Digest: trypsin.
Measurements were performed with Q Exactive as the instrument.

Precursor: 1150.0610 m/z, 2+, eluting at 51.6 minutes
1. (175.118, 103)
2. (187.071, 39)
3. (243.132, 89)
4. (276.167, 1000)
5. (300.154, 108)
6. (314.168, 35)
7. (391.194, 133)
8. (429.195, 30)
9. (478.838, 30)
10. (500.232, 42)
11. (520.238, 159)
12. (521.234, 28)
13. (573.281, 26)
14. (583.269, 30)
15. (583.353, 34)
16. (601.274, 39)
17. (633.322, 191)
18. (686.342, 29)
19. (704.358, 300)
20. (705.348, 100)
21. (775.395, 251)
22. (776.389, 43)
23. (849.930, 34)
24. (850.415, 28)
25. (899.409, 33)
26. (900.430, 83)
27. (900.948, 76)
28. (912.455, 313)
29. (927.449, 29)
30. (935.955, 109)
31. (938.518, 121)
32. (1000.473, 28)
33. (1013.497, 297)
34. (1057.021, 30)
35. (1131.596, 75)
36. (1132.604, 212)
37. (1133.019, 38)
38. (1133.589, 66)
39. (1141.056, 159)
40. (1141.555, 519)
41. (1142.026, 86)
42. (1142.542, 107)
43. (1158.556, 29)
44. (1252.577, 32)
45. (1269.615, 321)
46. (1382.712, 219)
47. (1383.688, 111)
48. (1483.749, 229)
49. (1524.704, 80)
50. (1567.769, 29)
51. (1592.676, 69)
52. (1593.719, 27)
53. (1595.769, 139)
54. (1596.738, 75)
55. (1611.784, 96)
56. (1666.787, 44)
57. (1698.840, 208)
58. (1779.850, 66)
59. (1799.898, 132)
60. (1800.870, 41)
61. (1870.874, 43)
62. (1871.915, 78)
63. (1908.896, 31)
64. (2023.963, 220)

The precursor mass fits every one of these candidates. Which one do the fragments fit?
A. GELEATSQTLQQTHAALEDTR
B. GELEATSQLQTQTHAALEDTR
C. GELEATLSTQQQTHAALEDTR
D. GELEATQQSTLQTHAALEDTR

Best fit: A

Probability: 0.99
Matched peaks: 175.118 [y(1)] | 276.167 [y(2)] | 391.194 [y(3)] | 520.238 [y(4)] | 633.322 [y(5)] | 704.358 [y(6)] | 775.395 [y(7)] | 912.455 [y(8)] | 1013.497 [y(9)] | 1141.555 [y(10)] | 1269.615 [y(11)] | 1382.712 [y(12)] | 1483.749 [y(13)] | 1611.784 [y(14)] | 1698.840 [y(15)] | 849.930 [y(15)^2+] | 1799.898 [y(16)] | 900.430 [y(16)^2+] | 935.955 [y(17)^2+] | 1000.473 [y(18)^2+] | 1057.021 [y(19)^2+] | 187.071 [b(2)] | 300.154 [b(3)] | 429.195 [b(4)] | 500.232 [b(5)] | 601.274 [b(6)] | 1158.556 [b(11)] | 1524.704 [b(14)] | 1595.769 [b(15)] | 1666.787 [b(16)] | 1908.896 [b(18)] | 2023.963 [b(19)] | 686.342 [y(6)-H2O] | 1252.577 [y(11)-NH3] | 927.449 [y(17)-NH3^2+] | 583.269 [b(6)-H2O] | 899.409 [b(9)-H2O] | 1567.769 [a(15)] | 1141.056 [prec-H2O^2+] | 243.132 [internal EL] | 314.168 [internal LEA]